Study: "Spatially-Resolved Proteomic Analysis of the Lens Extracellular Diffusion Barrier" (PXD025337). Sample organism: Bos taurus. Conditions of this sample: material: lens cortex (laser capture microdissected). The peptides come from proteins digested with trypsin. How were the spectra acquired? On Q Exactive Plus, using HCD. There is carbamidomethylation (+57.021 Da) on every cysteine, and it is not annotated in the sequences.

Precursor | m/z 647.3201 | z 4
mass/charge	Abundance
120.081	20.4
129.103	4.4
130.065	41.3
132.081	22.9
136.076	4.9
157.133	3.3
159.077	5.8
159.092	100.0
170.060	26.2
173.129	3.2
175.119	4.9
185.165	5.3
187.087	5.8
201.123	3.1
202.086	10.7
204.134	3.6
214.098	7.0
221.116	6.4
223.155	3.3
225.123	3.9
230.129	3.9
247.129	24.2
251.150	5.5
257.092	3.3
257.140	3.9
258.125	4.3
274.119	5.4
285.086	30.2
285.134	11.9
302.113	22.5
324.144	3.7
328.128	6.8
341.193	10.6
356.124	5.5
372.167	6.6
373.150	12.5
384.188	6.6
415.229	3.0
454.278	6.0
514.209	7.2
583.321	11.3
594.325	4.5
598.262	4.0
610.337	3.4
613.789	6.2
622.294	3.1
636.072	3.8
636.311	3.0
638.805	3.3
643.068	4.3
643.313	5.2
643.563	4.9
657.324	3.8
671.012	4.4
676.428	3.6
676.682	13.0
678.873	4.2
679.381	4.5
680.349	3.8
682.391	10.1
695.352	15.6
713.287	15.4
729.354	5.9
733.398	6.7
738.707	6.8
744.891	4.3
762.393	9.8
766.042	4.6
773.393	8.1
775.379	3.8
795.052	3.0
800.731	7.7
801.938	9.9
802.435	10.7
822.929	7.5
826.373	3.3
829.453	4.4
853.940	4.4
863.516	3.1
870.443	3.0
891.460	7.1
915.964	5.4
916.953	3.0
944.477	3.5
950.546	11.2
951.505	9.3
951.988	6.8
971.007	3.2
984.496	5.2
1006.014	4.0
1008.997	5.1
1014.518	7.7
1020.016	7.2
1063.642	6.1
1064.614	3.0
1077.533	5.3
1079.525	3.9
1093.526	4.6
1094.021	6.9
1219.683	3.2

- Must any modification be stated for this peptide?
  No.

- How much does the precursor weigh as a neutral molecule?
  2585.251 Da, which is the difference m/z − 1.00728 multiplied by 4.

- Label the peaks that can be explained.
  247.129 y2; 384.188 y3; 594.325 y5; 863.516 y7; 950.546 y8; 1063.642 y9; 733.398 y13++; 801.938 y14++; 971.007 y17++; 1014.518 y18++; 676.682 y18+++; 738.707 y19+++; 762.393 y20+++; 800.731 y21+++; 302.113 b2; 373.150 b3; 1006.014 y18-NH3++; 1093.526 b19-NH3++; 274.119 a2; 643.068 parent-NH3++++; 454.278 internal-SLRP; 159.092 imm(W); 802.435 y14++ 13C; 1094.021 b19-NH3++ 13C

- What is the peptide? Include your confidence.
  WDAWSNSHHSDSLLSLRPLHID (confident, 99%)

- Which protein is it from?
  Beta-crystallin B3 (CRYBB3, P19141), residues 89 to 110.

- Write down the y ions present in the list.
  y2, y3, y5, y7, y8, y9, y13, y14, y17, y18, y19, y20 and y21.

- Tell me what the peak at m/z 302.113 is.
  m/z: 302.113 | Ion: b2 | Description: the first 2 residues (WD), charge 1+